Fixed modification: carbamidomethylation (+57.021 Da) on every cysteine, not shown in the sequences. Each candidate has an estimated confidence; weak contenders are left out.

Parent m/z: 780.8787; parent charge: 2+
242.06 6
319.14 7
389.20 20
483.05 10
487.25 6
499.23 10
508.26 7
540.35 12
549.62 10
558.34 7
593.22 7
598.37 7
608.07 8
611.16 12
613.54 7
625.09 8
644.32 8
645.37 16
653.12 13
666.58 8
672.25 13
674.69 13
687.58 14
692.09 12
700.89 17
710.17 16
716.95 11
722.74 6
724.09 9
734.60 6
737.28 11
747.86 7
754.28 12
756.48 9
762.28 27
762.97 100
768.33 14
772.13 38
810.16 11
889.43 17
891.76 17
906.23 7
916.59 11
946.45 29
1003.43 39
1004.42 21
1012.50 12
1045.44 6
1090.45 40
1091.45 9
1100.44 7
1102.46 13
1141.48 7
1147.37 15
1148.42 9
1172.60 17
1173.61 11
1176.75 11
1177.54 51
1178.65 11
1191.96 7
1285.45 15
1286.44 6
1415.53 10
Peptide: AALQSSGGDENAALEK
Conf.: 99%
Alternative assignments: nothing close
Error: +0.1 ppm; Matched intensity: 43%; Source protein: E2 ubiquitin-conjugating enzyme (KP509_18G014700, A0A8T2SRE3); Position in protein: 174-189; Protein's organism: Ceratopteris richardii
Marked peaks:
242.06 6 ?
319.14 7 ?
389.20 20 y3
483.05 10 ?
487.25 6 ?
499.23 10 ?
508.26 7 ?
540.35 12 b6-18
549.62 10 ?
558.34 7 b6
593.22 7 ?
598.37 7 b7-17
608.07 8 ?
611.16 12 ?
613.54 7 ?
625.09 8 ?
644.32 8 a8 or y13-18^2
645.37 16 y6
653.12 13 ?
666.58 8 ?
672.25 13 b8
674.69 13 ?
687.58 14 ?
692.09 12 ?
700.89 17 ?
710.17 16 ?
716.95 11 ?
722.74 6 ?
724.09 9 ?
734.60 6 ?
737.28 11 ?
747.86 7 ?
754.28 12 ?
756.48 9 ?
762.28 27 ?
762.97 100 ?
768.33 14 ?
772.13 38 parent-18^2
810.16 11 ?
889.43 17 y8
891.76 17 ?
906.23 7 ?
916.59 11 ?
946.45 29 y9
1003.43 39 y10
1004.42 21 y10 13C
1012.50 12 b11-18
1045.44 6 ?
1090.45 40 y11
1091.45 9 y11 13C
1100.44 7 ?
1102.46 13 ?
1141.48 7 ?
1147.37 15 ?
1148.42 9 ?
1172.60 17 b13
1173.61 11 b13 13C
1176.75 11 ?
1177.54 51 y12
1178.65 11 y12 13C
1191.96 7 ?
1285.45 15 b14
1286.44 6 b14 13C
1415.53 10 ?

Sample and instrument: The sample is from Ceratopteris richardii. Sample conditions: run type: fraction series; material: frond extract; extract: native extract, size exclusion chromatography. Protease: trypsin. Mass spectrometer used: Orbitrap Fusion. Fragment masses are of low resolution, good to about 0.5 m/z.